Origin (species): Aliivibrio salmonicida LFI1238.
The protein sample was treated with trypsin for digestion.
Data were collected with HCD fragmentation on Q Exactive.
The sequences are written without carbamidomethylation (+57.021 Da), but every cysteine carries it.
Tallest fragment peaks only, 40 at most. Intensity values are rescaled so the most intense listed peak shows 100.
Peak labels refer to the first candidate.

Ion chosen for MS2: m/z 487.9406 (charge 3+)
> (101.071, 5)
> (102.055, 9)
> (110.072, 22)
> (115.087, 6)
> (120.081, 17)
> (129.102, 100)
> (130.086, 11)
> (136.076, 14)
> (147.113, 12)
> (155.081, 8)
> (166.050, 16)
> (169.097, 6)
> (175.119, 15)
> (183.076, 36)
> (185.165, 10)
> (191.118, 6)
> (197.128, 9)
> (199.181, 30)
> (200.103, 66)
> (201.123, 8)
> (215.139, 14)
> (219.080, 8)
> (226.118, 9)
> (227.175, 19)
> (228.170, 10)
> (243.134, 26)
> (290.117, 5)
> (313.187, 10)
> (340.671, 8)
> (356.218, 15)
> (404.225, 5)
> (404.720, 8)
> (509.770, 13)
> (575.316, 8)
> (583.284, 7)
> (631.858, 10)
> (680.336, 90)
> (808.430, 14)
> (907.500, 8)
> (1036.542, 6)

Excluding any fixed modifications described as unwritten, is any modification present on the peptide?
No, none.

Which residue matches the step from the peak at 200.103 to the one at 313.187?
Here the gap is 113.084, a match for leucine or isoleucine (L/I) with its residue mass of 113.084.

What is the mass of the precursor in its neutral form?
The calculation (m/z − 1.00728) × 3 returns 1460.800 Da.

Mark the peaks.
y1+ 175.119, y5+ 583.284, y6+ 680.336, y6++ 340.671, y7+ 808.430, y7++ 404.720, y8+ 907.500, y9+ 1036.542, y10++ 575.316, y11++ 631.858, b2+ 200.103, b3+ 313.187, y9-H2O++ 509.770, b2-NH3+ 183.076, internal-PG 155.081, internal-LI-CO 199.181, internal-IE-CO 215.139, internal-LI 227.175, internal-VK 228.170, internal-IE 243.134, internal-LIE 356.218, imm. Q 101.071, imm. E 102.055, imm. Y 136.076

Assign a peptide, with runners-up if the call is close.
1. AQLIEVKPGTSYR, probability 0.99

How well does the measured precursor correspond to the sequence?
The m/z should be 487.9402 in theory, so the error is +0.8 ppm.

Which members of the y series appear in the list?
y1, y5, y6, y7, y8, y9, y10 and y11.